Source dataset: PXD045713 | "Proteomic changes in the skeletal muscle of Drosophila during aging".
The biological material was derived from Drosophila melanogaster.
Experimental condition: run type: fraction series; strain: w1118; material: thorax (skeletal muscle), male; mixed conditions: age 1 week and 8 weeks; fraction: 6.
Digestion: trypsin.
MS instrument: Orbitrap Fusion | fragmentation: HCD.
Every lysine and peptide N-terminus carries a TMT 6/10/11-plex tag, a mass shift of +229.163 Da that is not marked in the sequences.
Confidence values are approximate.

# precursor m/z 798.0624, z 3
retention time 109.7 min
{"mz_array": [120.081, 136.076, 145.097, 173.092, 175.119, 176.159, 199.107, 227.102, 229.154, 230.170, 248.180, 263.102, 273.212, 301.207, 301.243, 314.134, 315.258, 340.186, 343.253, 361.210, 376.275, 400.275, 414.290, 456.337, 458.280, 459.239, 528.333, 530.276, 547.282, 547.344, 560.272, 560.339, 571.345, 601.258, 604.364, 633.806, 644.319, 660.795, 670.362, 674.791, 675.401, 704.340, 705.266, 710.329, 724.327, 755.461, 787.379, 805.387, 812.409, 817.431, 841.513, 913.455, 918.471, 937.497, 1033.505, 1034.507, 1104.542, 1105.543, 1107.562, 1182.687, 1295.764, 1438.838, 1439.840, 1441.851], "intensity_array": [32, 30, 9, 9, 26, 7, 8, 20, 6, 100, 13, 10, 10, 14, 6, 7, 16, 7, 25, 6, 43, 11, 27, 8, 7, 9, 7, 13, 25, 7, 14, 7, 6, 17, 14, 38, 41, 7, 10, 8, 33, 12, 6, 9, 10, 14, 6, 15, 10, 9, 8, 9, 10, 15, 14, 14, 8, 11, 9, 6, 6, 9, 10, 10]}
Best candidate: GIFGAFDSTYASEFSALHSR, probability 98%
Mods: only the fixed ones
Elemental formula: C106[13C]4H159N26[15N]O33
Precursor mass error: -1.9 ppm
Explained intensity: 35%
Bond coverage: 10 of 19
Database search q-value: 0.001
Stretches of unproven order: G1-I2, F6-D7, S8-Y10, S12-E13, S15-S19
Ions assigned:
* 120.081 = Imm-F
* 136.076 = Imm-Y
* 175.119 = y1
* 230.170 = intact tag
* 400.275 = b2
* 547.344 = b3
* 604.364 = b4
* 670.362 = y6
* 675.401 = b5
* 817.431 = y7
* 937.497 = b7
* 1033.505 = y9
* 1034.507 = y9 13C
* 1104.542 = y10
* 1107.562 = b9-18